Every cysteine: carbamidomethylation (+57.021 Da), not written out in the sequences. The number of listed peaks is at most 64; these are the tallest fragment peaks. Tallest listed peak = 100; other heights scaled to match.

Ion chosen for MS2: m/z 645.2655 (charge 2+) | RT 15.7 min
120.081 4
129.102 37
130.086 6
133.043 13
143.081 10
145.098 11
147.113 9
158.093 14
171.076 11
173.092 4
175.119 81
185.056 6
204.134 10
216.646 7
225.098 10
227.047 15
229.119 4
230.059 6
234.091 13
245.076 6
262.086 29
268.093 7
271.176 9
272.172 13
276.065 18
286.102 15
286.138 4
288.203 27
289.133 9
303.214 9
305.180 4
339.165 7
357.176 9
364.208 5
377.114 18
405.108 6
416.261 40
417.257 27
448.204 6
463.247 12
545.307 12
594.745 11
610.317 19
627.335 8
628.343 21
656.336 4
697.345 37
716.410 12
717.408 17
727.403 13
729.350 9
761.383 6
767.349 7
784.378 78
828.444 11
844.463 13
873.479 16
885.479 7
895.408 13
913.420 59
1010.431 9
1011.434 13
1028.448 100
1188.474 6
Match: TCDESSFCKR
Confidence: 0.99
Modified residues: only the fixed ones
Calculated monoisotopic mass: 1288.5176 Da
Precursor mass error: -0.9 ppm
Explained intensity: 55%
Bond coverage: 9 of 9
Protein match: Neutral alpha-glucosidase AB (Ganab, Q8BHN3)
Position in protein: 40-49
Taxon: Mus musculus
Precursor neutral mass: 1288.516 Da
Peaks accounted for: y1 at 175.119; y2 at 303.214; y3 at 463.247; y4 at 610.317; y5 at 697.345; y6 at 784.378; y7 at 913.420; y8 at 1028.448; y9 at 1188.474; y9^2 at 594.745; b2 at 262.086; b3 at 377.114; y1-NH3 at 158.093; y6-NH3 at 767.349; y7-H2O at 895.408; y7-H2O^2 at 448.204; y8-H2O at 1010.431; a2 at 234.091; DE internal at 245.076; CD internal at 276.065; CK internal at 289.133; CDE internal at 405.108; Imm-F at 120.081; Imm-C(cam) at 133.043

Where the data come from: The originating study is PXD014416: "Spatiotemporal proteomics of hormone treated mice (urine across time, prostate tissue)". Organism: Mus musculus. Experimental condition: material: prostate; treatment: untreated; time: 8 weeks. Peptides were produced with trypsin as the protease. Run on Q Exactive, fragmented with HCD.